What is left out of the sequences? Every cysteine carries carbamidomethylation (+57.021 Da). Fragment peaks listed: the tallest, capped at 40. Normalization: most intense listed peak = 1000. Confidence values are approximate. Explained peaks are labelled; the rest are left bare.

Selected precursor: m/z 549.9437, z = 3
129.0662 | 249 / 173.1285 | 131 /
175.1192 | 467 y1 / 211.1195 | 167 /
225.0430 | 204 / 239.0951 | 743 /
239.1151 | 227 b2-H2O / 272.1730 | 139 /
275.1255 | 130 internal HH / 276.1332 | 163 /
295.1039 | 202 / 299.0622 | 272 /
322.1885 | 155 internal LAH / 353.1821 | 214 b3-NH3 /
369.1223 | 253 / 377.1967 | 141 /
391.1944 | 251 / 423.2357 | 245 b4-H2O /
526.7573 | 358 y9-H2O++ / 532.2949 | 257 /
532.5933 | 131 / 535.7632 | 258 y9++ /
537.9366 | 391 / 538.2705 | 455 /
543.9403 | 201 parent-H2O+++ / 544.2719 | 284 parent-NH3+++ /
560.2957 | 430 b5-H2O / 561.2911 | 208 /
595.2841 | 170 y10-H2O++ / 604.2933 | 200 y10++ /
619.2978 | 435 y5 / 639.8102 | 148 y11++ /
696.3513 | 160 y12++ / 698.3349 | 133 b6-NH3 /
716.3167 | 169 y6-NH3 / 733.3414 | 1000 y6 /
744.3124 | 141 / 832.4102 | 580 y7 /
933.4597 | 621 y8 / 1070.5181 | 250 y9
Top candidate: QQLAHHTVNGCNLR
How sure: 0.99
Mods: only the fixed ones | Monoisotopic mass: 1646.8060 Da | Precursor error: +2.0 ppm | Share of listed intensity explained: 60% | Cleavages seen: 9 of 13 | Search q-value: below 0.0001

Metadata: The protein sample was treated with trypsin for digestion. Fragmentation was done with HCD.